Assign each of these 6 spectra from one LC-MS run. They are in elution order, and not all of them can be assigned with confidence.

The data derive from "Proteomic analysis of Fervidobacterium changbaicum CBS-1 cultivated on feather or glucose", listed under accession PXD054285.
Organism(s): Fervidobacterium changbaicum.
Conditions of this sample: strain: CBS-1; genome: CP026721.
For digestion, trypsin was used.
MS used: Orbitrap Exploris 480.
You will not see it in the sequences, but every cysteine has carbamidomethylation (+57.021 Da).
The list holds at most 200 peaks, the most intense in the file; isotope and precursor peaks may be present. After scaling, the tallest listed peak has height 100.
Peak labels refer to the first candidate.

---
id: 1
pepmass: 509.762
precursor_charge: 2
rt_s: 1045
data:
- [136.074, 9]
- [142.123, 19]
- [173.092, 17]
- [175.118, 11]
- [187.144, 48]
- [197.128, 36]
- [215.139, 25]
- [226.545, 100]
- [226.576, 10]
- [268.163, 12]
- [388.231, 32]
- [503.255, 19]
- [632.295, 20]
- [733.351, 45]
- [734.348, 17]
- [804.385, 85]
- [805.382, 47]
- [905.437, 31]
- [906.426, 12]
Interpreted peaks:
mz,ion
804.385,y6
187.144,a2
805.382,y6 isotope
197.128,b2-H2O
905.437,y7
215.139,b2
175.118,y1
Proposed peptide: LTEEEKNR (70%) / another sequence or form (30%)

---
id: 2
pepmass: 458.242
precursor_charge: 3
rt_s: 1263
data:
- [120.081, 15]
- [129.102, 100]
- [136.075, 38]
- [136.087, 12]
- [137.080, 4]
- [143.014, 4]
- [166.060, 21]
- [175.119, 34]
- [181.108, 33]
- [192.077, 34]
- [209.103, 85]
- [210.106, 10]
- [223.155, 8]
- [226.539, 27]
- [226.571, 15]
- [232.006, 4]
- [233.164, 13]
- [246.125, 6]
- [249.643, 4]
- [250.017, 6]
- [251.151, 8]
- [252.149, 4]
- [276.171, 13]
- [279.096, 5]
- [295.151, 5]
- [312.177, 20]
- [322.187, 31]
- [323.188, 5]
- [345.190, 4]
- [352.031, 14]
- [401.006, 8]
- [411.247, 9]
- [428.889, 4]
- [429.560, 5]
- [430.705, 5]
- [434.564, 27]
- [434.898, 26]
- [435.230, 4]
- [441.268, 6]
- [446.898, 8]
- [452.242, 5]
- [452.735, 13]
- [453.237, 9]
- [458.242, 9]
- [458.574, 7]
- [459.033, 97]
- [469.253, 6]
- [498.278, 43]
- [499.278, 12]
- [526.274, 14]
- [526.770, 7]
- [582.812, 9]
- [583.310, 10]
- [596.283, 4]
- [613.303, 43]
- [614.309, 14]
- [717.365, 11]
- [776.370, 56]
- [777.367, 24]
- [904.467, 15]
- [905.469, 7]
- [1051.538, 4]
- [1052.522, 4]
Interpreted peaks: no ion series assigned
Proposed peptide: unidentified

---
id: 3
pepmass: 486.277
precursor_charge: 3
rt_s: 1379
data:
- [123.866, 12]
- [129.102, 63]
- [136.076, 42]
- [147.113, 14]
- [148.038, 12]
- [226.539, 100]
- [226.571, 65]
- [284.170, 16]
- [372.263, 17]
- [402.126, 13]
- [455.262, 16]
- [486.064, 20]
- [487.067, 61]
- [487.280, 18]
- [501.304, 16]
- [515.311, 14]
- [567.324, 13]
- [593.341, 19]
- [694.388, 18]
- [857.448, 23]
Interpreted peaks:
mz,ion
129.102,y1-H2O
136.076,immonium Y
857.448,y7
593.341,y5
694.388,y6
501.304,b5
147.113,y1
Proposed peptide: TKGTIVYTFNGKK (90%)
Modified residues: none
Molecular formula: C67H109N17O19
Bonds covered: 5 of 12
Order taken from the database: T1-I5, F9-K12

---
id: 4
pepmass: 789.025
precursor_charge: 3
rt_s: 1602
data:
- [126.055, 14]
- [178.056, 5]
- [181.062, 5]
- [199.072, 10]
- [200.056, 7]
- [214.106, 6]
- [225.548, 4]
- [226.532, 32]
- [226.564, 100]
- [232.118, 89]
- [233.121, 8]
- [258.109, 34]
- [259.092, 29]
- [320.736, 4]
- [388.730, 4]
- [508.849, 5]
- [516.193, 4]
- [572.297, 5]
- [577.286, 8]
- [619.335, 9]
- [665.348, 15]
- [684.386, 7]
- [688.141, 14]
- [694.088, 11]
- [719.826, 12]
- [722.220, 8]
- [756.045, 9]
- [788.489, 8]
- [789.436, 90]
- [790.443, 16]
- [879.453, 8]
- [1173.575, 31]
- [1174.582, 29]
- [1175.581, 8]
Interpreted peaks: no ion series assigned
Proposed peptide: no confident match

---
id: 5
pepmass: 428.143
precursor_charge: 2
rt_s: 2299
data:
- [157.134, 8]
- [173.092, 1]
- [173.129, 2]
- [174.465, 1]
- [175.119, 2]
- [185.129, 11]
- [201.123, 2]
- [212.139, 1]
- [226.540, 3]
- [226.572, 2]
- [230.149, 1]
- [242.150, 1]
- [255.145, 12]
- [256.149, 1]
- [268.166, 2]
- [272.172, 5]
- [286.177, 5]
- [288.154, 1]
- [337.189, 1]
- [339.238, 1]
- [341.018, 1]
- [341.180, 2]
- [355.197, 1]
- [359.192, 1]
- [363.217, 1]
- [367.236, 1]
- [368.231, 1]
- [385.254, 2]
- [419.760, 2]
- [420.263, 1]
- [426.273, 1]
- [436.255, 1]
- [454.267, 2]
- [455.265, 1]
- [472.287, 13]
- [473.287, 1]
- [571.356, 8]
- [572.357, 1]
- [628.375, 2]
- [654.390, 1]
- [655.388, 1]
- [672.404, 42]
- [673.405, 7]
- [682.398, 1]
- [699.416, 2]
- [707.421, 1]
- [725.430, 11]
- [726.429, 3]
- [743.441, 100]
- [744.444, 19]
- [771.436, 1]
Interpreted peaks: no ion series assigned
Proposed peptide: unknown

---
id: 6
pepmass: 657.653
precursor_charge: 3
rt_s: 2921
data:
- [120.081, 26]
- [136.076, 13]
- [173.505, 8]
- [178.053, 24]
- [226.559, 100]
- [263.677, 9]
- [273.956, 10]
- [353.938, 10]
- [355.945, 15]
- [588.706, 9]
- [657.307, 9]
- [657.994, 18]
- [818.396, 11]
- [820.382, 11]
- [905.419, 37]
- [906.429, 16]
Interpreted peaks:
mz,ion
905.419,y8
120.081,immonium F
906.429,y8 isotope
136.076,immonium Y
820.382,b7
818.396,y7
Proposed peptide: YKEEGVNFVSSQDIAER (60%) / another sequence or form (40%)